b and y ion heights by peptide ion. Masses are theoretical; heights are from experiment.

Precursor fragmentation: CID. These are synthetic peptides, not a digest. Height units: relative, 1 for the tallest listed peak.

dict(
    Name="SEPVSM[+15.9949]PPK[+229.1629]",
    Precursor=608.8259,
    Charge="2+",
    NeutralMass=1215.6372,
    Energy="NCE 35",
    peaks=[(376.276,0.030,"y1"),(402.728,0.010,"y5++"),(413.203,0.050,"b4"),(473.328,0.020,"y2"),(500.235,0.090,"b5"),(500.789,1.000,"y7++"),(565.310,0.020,"y8++"),(570.381,0.920,"y3"),(647.271,0.530,"b6"),(717.417,0.050,"y4"),(744.323,0.010,"b7"),(804.449,0.080,"y5")]
)

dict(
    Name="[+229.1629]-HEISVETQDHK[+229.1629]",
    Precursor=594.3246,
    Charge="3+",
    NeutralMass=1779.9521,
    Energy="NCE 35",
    peaks=[(188.642,0.020,"y1++"),(248.639,0.110,"b2++"),(257.171,0.530,"y2++"),(305.182,0.100,"b3++"),(314.684,0.160,"y3++"),(348.698,0.120,"b4++"),(367.229,0.140,"b1"),(376.276,0.690,"y1"),(378.714,0.060,"y4++"),(398.232,0.050,"b5++"),(429.238,0.820,"y5++"),(462.753,0.280,"b6++"),(493.759,0.170,"y6++"),(496.272,0.260,"b2"),(513.335,1.000,"y2"),(543.293,0.120,"y7++"),(577.306,0.170,"b8++"),(586.809,0.060,"y8++"),(609.356,0.220,"b3"),(628.362,0.440,"y3"),(634.820,0.100,"b9++"),(643.351,0.250,"y9++"),(696.388,0.240,"b4"),(703.349,0.320,"b10++"),(707.872,0.200,"y10++"),(756.420,0.160,"y4"),(795.456,0.290,"b5"),(857.468,0.140,"y5"),(924.499,0.530,"b6"),(986.510,0.060,"y6"),(1025.547,0.060,"b7"),(1085.579,0.010,"y7"),(1153.605,0.040,"b8"),(1172.611,0.020,"y8"),(1268.632,0.200,"b9")]
)

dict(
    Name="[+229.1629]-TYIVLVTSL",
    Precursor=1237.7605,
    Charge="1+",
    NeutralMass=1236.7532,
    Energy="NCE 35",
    peaks=[(494.281,0.100,"b2"),(607.365,0.260,"b3"),(706.434,0.490,"b4"),(819.518,0.850,"b5"),(918.586,1.000,"b6"),(1019.634,0.450,"b7"),(1106.666,0.080,"b8")]
)

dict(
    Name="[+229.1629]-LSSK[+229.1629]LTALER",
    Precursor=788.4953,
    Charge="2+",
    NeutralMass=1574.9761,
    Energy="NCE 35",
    peaks=[(304.162,0.050,"y2"),(343.254,0.170,"b1"),(417.246,0.060,"y3"),(430.286,0.070,"b2"),(488.283,0.080,"y4"),(494.334,0.040,"b5++"),(517.318,0.030,"b3"),(530.340,0.050,"y7++"),(544.858,0.140,"b6++"),(573.856,0.060,"y8++"),(580.376,0.200,"b7++"),(589.330,0.110,"y5"),(617.372,0.180,"y9++"),(636.918,0.320,"b8++"),(701.440,1.000,"b9++"),(702.414,0.240,"y6"),(874.576,0.070,"b4"),(987.660,0.080,"b5"),(1059.672,0.070,"y7"),(1088.708,0.070,"b6"),(1146.704,0.140,"y8"),(1159.745,0.100,"b7"),(1233.736,0.470,"y9"),(1272.829,0.110,"b8"),(1401.872,0.720,"b9")]
)

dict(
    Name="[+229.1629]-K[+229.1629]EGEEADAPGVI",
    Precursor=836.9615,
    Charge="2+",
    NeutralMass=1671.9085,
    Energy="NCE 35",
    peaks=[(385.245,0.050,"y4"),(456.282,0.040,"y5"),(551.811,0.010,"b6++"),(587.428,0.020,"b1"),(609.324,0.620,"b7++"),(642.346,0.020,"y7"),(644.843,0.300,"b8++"),(693.369,0.130,"b9++"),(716.471,0.030,"b2"),(721.880,1.000,"b10++"),(771.388,0.340,"y8"),(773.492,0.060,"b3"),(900.431,0.020,"y9"),(902.535,0.020,"b4"),(1031.577,0.020,"b5"),(1102.615,0.020,"b6"),(1217.641,0.130,"b7"),(1288.678,0.140,"b8")]
)

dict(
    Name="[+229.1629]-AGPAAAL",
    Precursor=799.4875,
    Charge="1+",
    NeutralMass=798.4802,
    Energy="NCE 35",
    peaks=[(301.207,0.200,"b1"),(345.213,0.010,"y4"),(358.229,0.150,"b2"),(442.266,0.120,"y5"),(455.282,0.270,"b3"),(499.287,0.090,"y6"),(526.319,0.420,"b4"),(597.356,1.000,"b5"),(668.393,0.820,"b6")]
)

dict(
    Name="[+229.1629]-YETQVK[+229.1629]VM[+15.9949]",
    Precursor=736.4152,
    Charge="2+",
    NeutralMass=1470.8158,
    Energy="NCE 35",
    peaks=[(393.234,0.060,"b1"),(522.276,0.130,"b2"),(604.358,0.410,"b6++"),(622.380,0.060,"y3"),(623.324,0.050,"b3"),(653.892,1.000,"b7++"),(721.448,0.040,"y4"),(751.382,0.060,"b4"),(849.507,0.020,"y5"),(850.451,0.100,"b5"),(950.554,0.080,"y6"),(1079.597,0.050,"y7")]
)

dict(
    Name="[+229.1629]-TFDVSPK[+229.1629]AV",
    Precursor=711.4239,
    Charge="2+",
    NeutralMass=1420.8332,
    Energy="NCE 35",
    peaks=[(331.218,0.090,"b1"),(478.286,0.070,"b2"),(546.381,0.030,"y3"),(593.313,1.000,"b3"),(617.366,0.360,"b7++"),(643.434,0.400,"y4"),(652.884,0.340,"b8++"),(692.382,0.200,"b4"),(730.466,0.330,"y5"),(779.414,0.210,"b5"),(829.534,0.780,"y6"),(944.561,0.110,"y7"),(1091.630,0.140,"y8")]
)

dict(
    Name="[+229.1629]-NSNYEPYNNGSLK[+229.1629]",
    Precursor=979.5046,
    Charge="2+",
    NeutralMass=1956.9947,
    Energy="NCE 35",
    peaks=[(344.213,0.050,"b1"),(376.276,0.140,"y1"),(431.245,0.050,"b2"),(489.360,0.070,"y2"),(545.288,0.160,"b3"),(576.392,0.040,"y3"),(633.413,0.120,"y4"),(707.364,0.020,"y10++"),(708.351,0.230,"b4"),(747.456,0.110,"y5"),(837.394,0.900,"b5"),(861.499,0.120,"y6"),(934.447,0.030,"b6"),(1024.562,0.040,"y7"),(1097.510,0.080,"b7"),(1121.615,1.000,"y8"),(1211.553,0.080,"b8"),(1250.658,0.140,"y9"),(1325.596,0.060,"b9"),(1382.617,0.030,"b10"),(1413.721,0.080,"y10"),(1469.649,0.040,"b11"),(1527.764,0.040,"y11"),(1582.734,0.070,"b12"),(1614.796,0.050,"y12")]
)

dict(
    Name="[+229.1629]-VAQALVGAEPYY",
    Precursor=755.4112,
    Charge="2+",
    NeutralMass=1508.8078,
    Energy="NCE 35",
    peaks=[(345.145,0.070,"y2"),(400.276,0.020,"b2"),(442.197,0.570,"y3"),(571.240,0.180,"y4"),(599.371,0.020,"b4"),(642.277,0.080,"y5"),(699.298,0.240,"y6"),(712.456,0.130,"b5"),(798.367,0.100,"y7"),(811.524,0.360,"b6"),(868.545,0.030,"b7"),(911.451,0.030,"y8"),(939.582,0.350,"b8"),(1068.625,1.000,"b9"),(1181.584,0.010,"y11")]
)

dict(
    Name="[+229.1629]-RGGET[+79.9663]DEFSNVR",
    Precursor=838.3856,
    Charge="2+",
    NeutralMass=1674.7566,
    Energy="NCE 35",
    peaks=[(274.187,0.010,"y2"),(376.190,0.110,"y6++"),(386.271,0.120,"b1"),(388.230,0.150,"y3"),(433.704,0.060,"y7++"),(443.293,0.020,"b2"),(463.203,0.030,"b6++"),(475.262,0.080,"y4"),(500.314,0.040,"b3"),(527.724,0.020,"b7++"),(601.258,0.040,"b8++"),(617.243,0.020,"y10++"),(622.331,0.300,"y5"),(629.357,0.300,"b4"),(644.774,0.060,"b9++"),(701.796,0.040,"b10++"),(751.373,1.000,"y6"),(810.371,0.260,"b5"),(866.400,0.490,"y7"),(925.398,0.430,"b6"),(1047.414,0.150,"y8"),(1054.440,0.080,"b7"),(1176.457,0.010,"y9"),(1201.509,0.100,"b8"),(1233.478,0.030,"y10"),(1288.541,0.090,"b9"),(1290.500,0.120,"y11"),(1402.584,0.040,"b10"),(1501.652,0.090,"b11")]
)